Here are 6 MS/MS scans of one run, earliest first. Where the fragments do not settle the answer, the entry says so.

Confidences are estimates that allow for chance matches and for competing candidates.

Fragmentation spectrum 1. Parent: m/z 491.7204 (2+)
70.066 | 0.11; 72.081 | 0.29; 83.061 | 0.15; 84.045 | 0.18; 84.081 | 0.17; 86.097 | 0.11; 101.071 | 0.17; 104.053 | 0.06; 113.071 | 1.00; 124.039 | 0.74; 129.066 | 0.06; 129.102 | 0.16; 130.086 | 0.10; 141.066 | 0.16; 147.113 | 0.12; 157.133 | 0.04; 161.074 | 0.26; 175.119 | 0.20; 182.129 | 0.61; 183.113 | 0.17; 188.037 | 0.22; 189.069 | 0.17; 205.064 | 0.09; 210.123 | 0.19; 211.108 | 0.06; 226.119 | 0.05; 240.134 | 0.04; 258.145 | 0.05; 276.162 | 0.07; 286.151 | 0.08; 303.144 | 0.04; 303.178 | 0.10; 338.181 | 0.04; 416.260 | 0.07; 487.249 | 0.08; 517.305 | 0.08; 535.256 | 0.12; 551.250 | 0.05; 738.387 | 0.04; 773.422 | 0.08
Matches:
- GM[+15.9949]GSVGAMEK, probability 0.60
- GMGSVGAM[+15.9949]EK, probability 0.25
Assignments, taking the likeliest candidate:
70.066 | 0.11 [?]; 72.081 | 0.29 [immonium V]; 83.061 | 0.15 [?]; 84.045 | 0.18 [immonium E-H2O]; 84.081 | 0.17 [immonium K-NH3]; 86.097 | 0.11 [?]; 101.071 | 0.17 [?]; 104.053 | 0.06 [immonium M]; 113.071 | 1.00 [?]; 124.039 | 0.74 [?]; 129.066 | 0.06 [?]; 129.102 | 0.16 [y(1)-H2O]; 130.086 | 0.10 [y(1)-NH3]; 141.066 | 0.16 [b(2)-CH4SO]; 147.113 | 0.12 [y(1)]; 157.133 | 0.04 [?]; 161.074 | 0.26 [?]; 175.119 | 0.20 [?]; 182.129 | 0.61 [?]; 183.113 | 0.17 [?]; 188.037 | 0.22 [?]; 189.069 | 0.17 [?]; 205.064 | 0.09 [b(2)]; 210.123 | 0.19 [?]; 211.108 | 0.06 [?]; 226.119 | 0.05 [?]; 240.134 | 0.04 [?]; 258.145 | 0.05 [y(2)-H2O]; 276.162 | 0.07 [?]; 286.151 | 0.08 [?]; 303.144 | 0.04 [?]; 303.178 | 0.10 [?]; 338.181 | 0.04 [?]; 416.260 | 0.07 [?]; 487.249 | 0.08 [?]; 517.305 | 0.08 [?]; 535.256 | 0.12 [y(5)]; 551.250 | 0.05 [?]; 738.387 | 0.04 [?]; 773.422 | 0.08 [?]

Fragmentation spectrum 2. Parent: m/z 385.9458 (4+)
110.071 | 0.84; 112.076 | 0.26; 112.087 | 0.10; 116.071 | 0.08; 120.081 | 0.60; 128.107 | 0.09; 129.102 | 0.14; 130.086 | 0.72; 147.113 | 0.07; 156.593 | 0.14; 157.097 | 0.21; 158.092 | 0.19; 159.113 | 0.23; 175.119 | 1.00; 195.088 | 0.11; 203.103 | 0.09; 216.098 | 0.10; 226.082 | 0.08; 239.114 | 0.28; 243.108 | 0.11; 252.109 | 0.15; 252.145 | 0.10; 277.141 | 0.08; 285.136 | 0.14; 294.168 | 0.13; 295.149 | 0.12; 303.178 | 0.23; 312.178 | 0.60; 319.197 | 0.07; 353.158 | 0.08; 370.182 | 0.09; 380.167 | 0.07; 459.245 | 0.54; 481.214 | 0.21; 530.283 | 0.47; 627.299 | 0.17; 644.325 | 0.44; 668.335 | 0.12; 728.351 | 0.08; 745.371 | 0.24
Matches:
- TTTHNQLTNAFHR, probability 0.99
Assignments:
110.071 | 0.84 [immonium H]; 112.076 | 0.26 [?]; 112.087 | 0.10 [immonium R-NH3]; 116.071 | 0.08 [?]; 120.081 | 0.60 [immonium F]; 128.107 | 0.09 [?]; 129.102 | 0.14 [?]; 130.086 | 0.72 [?]; 147.113 | 0.07 [?]; 156.593 | 0.14 [y(2)++]; 157.097 | 0.21 [?]; 158.092 | 0.19 [y(1)-NH3]; 159.113 | 0.23 [?]; 175.119 | 1.00 [y(1)]; 195.088 | 0.11 [?]; 203.103 | 0.09 [b(2)]; 216.098 | 0.10 [int TN]; 226.082 | 0.08 [?]; 239.114 | 0.28 [int TH]; 243.108 | 0.11 [int NQ]; 252.109 | 0.15 [int HN]; 252.145 | 0.10 [?]; 277.141 | 0.08 [?]; 285.136 | 0.14 [int FH]; 294.168 | 0.13 [y(2)-H2O]; 295.149 | 0.12 [y(2)-NH3]; 303.178 | 0.23 [?]; 312.178 | 0.60 [y(2)]; 319.197 | 0.07 [?]; 353.158 | 0.08 [int THN]; 370.182 | 0.09 [?]; 380.167 | 0.07 [int HNQ]; 459.245 | 0.54 [y(3)]; 481.214 | 0.21 [int THNQ]; 530.283 | 0.47 [y(4)]; 627.299 | 0.17 [y(5)-NH3]; 644.325 | 0.44 [y(5)]; 668.335 | 0.12 [?]; 728.351 | 0.08 [y(6)-NH3]; 745.371 | 0.24 [y(6)]

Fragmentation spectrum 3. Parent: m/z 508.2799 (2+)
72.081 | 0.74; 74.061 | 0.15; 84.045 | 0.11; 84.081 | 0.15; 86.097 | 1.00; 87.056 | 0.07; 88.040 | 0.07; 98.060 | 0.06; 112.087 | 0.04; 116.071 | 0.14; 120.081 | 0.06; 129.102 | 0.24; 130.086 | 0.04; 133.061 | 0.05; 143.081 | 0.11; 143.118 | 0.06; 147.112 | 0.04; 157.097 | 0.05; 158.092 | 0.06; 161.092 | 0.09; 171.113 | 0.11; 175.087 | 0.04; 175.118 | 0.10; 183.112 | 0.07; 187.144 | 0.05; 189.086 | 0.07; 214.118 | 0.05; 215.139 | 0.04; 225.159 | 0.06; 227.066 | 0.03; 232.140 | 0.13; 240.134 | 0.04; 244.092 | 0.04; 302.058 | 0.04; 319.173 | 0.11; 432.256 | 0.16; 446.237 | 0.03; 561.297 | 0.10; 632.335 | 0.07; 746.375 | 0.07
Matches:
- LGVNAELSGR, probability 0.99
Assignments:
72.081 | 0.74 [immonium V]; 74.061 | 0.15 [?]; 84.045 | 0.11 [immonium E-H2O]; 84.081 | 0.15 [?]; 86.097 | 1.00 [immonium L/I]; 87.056 | 0.07 [immonium N]; 88.040 | 0.07 [?]; 98.060 | 0.06 [?]; 112.087 | 0.04 [immonium R-NH3]; 116.071 | 0.14 [?]; 120.081 | 0.06 [?]; 129.102 | 0.24 [int GV-CO]; 130.086 | 0.04 [?]; 133.061 | 0.05 [?]; 143.081 | 0.11 [?]; 143.118 | 0.06 [a(2)]; 147.112 | 0.04 [?]; 157.097 | 0.05 [int GV]; 158.092 | 0.06 [y(1)-NH3]; 161.092 | 0.09 [?]; 171.113 | 0.11 [b(2)]; 175.087 | 0.04 [?]; 175.118 | 0.10 [y(1)]; 183.112 | 0.07 [?]; 187.144 | 0.05 [?]; 189.086 | 0.07 [?]; 214.118 | 0.05 [int VN]; 215.139 | 0.04 [?]; 225.159 | 0.06 [?]; 227.066 | 0.03 [?]; 232.140 | 0.13 [y(2)]; 240.134 | 0.04 [?]; 244.092 | 0.04 [?]; 302.058 | 0.04 [?]; 319.173 | 0.11 [y(3)]; 432.256 | 0.16 [y(4)]; 446.237 | 0.03 [?]; 561.297 | 0.10 [y(5)]; 632.335 | 0.07 [y(6)]; 746.375 | 0.07 [y(7)]

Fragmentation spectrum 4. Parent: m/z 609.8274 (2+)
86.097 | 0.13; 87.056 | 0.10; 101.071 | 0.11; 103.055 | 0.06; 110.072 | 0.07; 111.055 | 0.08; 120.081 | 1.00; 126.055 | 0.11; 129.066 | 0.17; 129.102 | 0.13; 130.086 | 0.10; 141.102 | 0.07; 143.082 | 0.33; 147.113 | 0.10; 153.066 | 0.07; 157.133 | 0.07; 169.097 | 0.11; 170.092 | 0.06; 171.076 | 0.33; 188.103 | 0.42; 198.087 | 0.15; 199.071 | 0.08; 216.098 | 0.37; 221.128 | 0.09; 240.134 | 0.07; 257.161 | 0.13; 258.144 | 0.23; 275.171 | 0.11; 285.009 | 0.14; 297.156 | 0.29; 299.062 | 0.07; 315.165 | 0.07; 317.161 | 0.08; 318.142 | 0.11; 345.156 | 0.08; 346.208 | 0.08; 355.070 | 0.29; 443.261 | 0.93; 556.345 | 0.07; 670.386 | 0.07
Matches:
- NTFSVNIPAQK, probability 0.99
Assignments:
86.097 | 0.13 [immonium L/I]; 87.056 | 0.10 [a(1)]; 101.071 | 0.11 [immonium Q]; 103.055 | 0.06 [?]; 110.072 | 0.07 [?]; 111.055 | 0.08 [?]; 120.081 | 1.00 [immonium F]; 126.055 | 0.11 [?]; 129.066 | 0.17 [?]; 129.102 | 0.13 [y(1)-H2O]; 130.086 | 0.10 [y(1)-NH3]; 141.102 | 0.07 [int PA-CO]; 143.082 | 0.33 [?]; 147.113 | 0.10 [y(1)]; 153.066 | 0.07 [?]; 157.133 | 0.07 [?]; 169.097 | 0.11 [int PA]; 170.092 | 0.06 [?]; 171.076 | 0.33 [?]; 188.103 | 0.42 [a(2)]; 198.087 | 0.15 [b(2)-H2O]; 199.071 | 0.08 [b(2)-NH3]; 216.098 | 0.37 [b(2)]; 221.128 | 0.09 [?]; 240.134 | 0.07 [?]; 257.161 | 0.13 [y(2)-H2O]; 258.144 | 0.23 [y(2)-NH3]; 275.171 | 0.11 [y(2)]; 285.009 | 0.14 [?]; 297.156 | 0.29 [int PAQ]; 299.062 | 0.07 [?]; 315.165 | 0.07 [?]; 317.161 | 0.08 [?]; 318.142 | 0.11 [?]; 345.156 | 0.08 [b(3)-H2O]; 346.208 | 0.08 [y(3)]; 355.070 | 0.29 [?]; 443.261 | 0.93 [y(4)]; 556.345 | 0.07 [y(5)]; 670.386 | 0.07 [y(6)]

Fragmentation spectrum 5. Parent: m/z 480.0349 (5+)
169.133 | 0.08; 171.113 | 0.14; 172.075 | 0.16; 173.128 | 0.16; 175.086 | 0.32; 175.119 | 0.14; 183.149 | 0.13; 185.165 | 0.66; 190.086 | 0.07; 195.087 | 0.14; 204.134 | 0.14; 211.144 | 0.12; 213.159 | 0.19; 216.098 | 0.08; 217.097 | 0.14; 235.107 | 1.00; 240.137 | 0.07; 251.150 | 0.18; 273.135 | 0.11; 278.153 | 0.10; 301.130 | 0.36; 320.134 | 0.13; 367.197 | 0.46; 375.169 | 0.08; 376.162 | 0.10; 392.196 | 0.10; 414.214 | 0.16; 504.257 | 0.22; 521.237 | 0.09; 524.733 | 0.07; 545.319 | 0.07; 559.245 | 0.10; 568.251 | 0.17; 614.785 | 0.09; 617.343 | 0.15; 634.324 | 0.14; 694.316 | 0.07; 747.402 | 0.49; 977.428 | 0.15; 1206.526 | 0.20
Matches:
- DFTGHGIGNTMHEAPTILHYGK, probability 0.60
- something else, probability 0.40
Assignments:
169.133 | 0.08 [?]; 171.113 | 0.14 [?]; 172.075 | 0.16 [?]; 173.128 | 0.16 [?]; 175.086 | 0.32 [?]; 175.119 | 0.14 [?]; 183.149 | 0.13 [?]; 185.165 | 0.66 [?]; 190.086 | 0.07 [?]; 195.087 | 0.14 [?]; 204.134 | 0.14 [y(2)]; 211.144 | 0.12 [?]; 213.159 | 0.19 [?]; 216.098 | 0.08 [?]; 217.097 | 0.14 [?]; 235.107 | 1.00 [a(2)]; 240.137 | 0.07 [?]; 251.150 | 0.18 [?]; 273.135 | 0.11 [?]; 278.153 | 0.10 [?]; 301.130 | 0.36 [?]; 320.134 | 0.13 [?]; 367.197 | 0.46 [y(3)]; 375.169 | 0.08 [?]; 376.162 | 0.10 [?]; 392.196 | 0.10 [?]; 414.214 | 0.16 [int LHY]; 504.257 | 0.22 [y(4)]; 521.237 | 0.09 [?]; 524.733 | 0.07 [?]; 545.319 | 0.07 [?]; 559.245 | 0.10 [?]; 568.251 | 0.17 [?]; 614.785 | 0.09 [?]; 617.343 | 0.15 [y(5)]; 634.324 | 0.14 [?]; 694.316 | 0.07 [?]; 747.402 | 0.49 [?]; 977.428 | 0.15 [?]; 1206.526 | 0.20 [?]
Likely interfering peptide: IVLLENMK, 2+, precursor 480.28. Ions: 213.16 [b(2)], 278.15 [y(2)], 392.20 [y(3)], 521.24 [y(4)], 634.32 [y(5)], 747.40 [y(6)]

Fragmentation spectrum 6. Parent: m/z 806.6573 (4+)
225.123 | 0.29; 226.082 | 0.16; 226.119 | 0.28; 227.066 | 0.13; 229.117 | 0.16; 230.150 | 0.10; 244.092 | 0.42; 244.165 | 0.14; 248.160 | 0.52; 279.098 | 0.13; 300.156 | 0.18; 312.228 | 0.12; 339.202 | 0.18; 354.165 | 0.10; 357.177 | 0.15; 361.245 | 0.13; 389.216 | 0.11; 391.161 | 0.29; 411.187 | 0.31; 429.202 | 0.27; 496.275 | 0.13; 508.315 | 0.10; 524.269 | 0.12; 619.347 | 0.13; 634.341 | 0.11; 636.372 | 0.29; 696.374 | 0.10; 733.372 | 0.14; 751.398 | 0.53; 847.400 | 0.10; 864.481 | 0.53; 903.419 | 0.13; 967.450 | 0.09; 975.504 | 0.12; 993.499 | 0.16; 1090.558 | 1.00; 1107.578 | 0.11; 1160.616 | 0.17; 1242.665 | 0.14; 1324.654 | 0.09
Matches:
- EIEGIKDDEKALDAYDQLANQIDQFLTK, probability 0.90
Assignments:
225.123 | 0.29 [b(2)-H2O]; 226.082 | 0.16 [?]; 226.119 | 0.28 [?]; 227.066 | 0.13 [?]; 229.117 | 0.16 [int LD]; 230.150 | 0.10 [y(2)-H2O]; 244.092 | 0.42 [int DQ]; 244.165 | 0.14 [?]; 248.160 | 0.52 [y(2)]; 279.098 | 0.13 [int YD]; 300.156 | 0.18 [int IEG]; 312.228 | 0.12 [?]; 339.202 | 0.18 [?]; 354.165 | 0.10 [b(3)-H2O]; 357.177 | 0.15 [int DQL]; 361.245 | 0.13 [y(3)]; 389.216 | 0.11 [int QFL]; 391.161 | 0.29 [int DQF]; 411.187 | 0.31 [b(4)-H2O]; 429.202 | 0.27 [b(4)]; 496.275 | 0.13 [?]; 508.315 | 0.10 [y(4)]; 524.269 | 0.12 [b(5)-H2O]; 619.347 | 0.13 [y(5)-NH3]; 634.341 | 0.11 [?]; 636.372 | 0.29 [y(5)]; 696.374 | 0.10 [?]; 733.372 | 0.14 [?]; 751.398 | 0.53 [y(6)]; 847.400 | 0.10 [?]; 864.481 | 0.53 [y(7)]; 903.419 | 0.13 [b(16)++]; 967.450 | 0.09 [b(17)++]; 975.504 | 0.12 [?]; 993.499 | 0.16 [?]; 1090.558 | 1.00 [?]; 1107.578 | 0.11 [?]; 1160.616 | 0.17 [?]; 1242.665 | 0.14 [?]; 1324.654 | 0.09 [b(12)-NH3]

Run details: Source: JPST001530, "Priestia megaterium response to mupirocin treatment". Organism: Priestia megaterium NBRC 15308 = ATCC 14581. Proteomic analysis of Priestia megaterium cells on a Q Exactive mass spectrometer. Conditions of this sample: strain: NBRC 15308 (ATCC 14581). Digestion protease: trypsin. Data acquired on Q Exactive.